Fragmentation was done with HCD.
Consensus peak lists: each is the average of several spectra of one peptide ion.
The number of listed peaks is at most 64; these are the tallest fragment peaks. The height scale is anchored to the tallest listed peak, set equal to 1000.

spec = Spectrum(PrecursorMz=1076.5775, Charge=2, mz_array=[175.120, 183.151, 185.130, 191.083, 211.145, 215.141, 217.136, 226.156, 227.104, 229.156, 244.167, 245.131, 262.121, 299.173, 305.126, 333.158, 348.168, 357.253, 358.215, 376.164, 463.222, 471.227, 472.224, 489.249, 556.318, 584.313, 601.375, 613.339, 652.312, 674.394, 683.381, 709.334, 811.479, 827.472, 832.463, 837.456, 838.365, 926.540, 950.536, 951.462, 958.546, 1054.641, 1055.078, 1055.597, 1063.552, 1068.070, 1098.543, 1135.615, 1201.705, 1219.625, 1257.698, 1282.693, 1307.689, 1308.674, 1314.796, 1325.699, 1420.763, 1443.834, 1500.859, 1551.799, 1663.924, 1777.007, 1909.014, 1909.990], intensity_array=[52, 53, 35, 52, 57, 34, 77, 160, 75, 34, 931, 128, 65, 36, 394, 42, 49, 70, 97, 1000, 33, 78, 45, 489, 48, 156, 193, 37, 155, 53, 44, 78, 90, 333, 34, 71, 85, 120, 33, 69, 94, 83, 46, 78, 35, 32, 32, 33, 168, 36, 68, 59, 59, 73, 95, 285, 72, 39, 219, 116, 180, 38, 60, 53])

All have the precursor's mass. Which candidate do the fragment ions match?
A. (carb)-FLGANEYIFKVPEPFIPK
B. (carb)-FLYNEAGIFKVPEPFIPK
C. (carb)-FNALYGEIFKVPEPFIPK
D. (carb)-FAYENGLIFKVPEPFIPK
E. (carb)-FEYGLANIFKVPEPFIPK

C
Matched ions (b and y): 15 for A, 15 for B, 24 for C, 16 for D and 15 for E.

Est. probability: 0.99
Fragment annotation:
m/z 244.17: y2
m/z 357.25: y3
m/z 601.38: y5
m/z 827.47: y7
m/z 926.54: y8
m/z 1054.64: y9
m/z 1201.71: y10
m/z 1314.80: y11
m/z 1443.83: y12
m/z 1500.86: y13
m/z 1663.92: y14
m/z 832.46: y14++
m/z 1777.01: y15
m/z 191.08: b1
m/z 305.13: b2
m/z 376.16: b3
m/z 489.25: b4
m/z 652.31: b5
m/z 709.33: b6
m/z 951.46: b8
m/z 1098.54: b9
m/z 1325.70: b11
m/z 1551.80: b13
m/z 1909.01: b16
m/z 226.16: y2-H2O
m/z 472.22: b4-NH3
m/z 1307.69: b11-H2O
m/z 1308.67: b11-NH3
m/z 348.17: a3
m/z 1068.07: prec-NH3++
m/z 183.15: int. IP-CO
m/z 185.13: int. AL
m/z 211.15: int. IP
m/z 217.14: int. PF-CO
m/z 227.10: int. PE
m/z 245.13: int. PF
m/z 299.17: int. NAL
m/z 358.22: int. PFI
m/z 463.22: int. LYGE
m/z 471.23: int. PEPF
m/z 584.31: int. PEPFI
m/z 1909.99: b16 M+1